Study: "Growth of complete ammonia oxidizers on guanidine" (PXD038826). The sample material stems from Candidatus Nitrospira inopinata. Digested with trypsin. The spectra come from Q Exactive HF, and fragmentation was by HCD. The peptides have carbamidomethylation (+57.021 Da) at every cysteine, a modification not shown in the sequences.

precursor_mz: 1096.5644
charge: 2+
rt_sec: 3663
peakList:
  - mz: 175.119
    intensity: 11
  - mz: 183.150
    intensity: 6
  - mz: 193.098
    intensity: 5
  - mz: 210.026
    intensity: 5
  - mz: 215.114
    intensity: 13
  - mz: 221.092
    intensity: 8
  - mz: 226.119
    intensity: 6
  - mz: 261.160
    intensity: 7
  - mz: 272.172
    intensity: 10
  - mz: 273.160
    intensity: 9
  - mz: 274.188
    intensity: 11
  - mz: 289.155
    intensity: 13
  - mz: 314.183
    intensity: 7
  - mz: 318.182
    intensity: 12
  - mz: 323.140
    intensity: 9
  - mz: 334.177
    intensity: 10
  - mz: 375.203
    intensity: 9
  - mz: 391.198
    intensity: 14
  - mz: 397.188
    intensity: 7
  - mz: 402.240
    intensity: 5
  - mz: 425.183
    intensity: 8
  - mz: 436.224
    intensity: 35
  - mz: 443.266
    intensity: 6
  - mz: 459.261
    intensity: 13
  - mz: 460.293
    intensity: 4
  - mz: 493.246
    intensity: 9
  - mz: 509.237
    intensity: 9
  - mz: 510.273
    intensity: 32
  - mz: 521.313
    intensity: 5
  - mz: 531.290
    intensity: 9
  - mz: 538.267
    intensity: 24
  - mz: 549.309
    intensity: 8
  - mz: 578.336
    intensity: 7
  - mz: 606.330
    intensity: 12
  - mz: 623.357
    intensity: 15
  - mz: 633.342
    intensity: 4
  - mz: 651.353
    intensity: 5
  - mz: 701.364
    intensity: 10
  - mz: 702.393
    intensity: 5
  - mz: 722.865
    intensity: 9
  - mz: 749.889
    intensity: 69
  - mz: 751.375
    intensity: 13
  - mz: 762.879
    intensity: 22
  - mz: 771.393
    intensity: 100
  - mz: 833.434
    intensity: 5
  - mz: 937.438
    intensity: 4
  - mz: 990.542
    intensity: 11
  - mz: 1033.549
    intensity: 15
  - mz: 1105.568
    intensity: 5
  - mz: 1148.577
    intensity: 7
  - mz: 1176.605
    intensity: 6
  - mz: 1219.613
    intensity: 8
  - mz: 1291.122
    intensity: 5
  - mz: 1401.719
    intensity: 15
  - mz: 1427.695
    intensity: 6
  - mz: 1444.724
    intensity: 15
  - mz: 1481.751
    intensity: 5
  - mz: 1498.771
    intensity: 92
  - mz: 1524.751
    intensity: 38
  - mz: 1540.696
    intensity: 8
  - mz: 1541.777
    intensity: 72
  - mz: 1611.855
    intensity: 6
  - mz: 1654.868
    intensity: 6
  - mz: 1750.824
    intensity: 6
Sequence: GYLGFLPPQADSLMK(carb)STAPR 0.90
PTMs: carbamylation on K15; Formula: C98H154N26O29S; Mass error: +2.1 ppm; Matched intensity: 51%; Bond coverage: 14 of 19; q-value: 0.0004; Species: Candidatus Nitrospira
Fragment ions: y1 (175.119); a2 (193.098); b2 (221.092); int PQ (226.119); int FL (261.160); y2 (272.172); int LGF (318.182); b3 (334.177); b4 (391.198); int PPQAD (509.237); a5 (510.273); y5 (531.290); b5 (538.267); a6 (623.357); b6-H2O (633.342); b6 (651.353); y6 (702.393); y13²⁺ (722.865); y14-NH3²⁺ (762.879); y14²⁺ (771.393); y7 (833.434); y9 (1033.549); y10 (1148.577); y11 (1219.613); y13-NH3 (1427.695); y13 (1444.724); y14-NH3 (1524.751); y14 (1541.777); y15 (1654.868)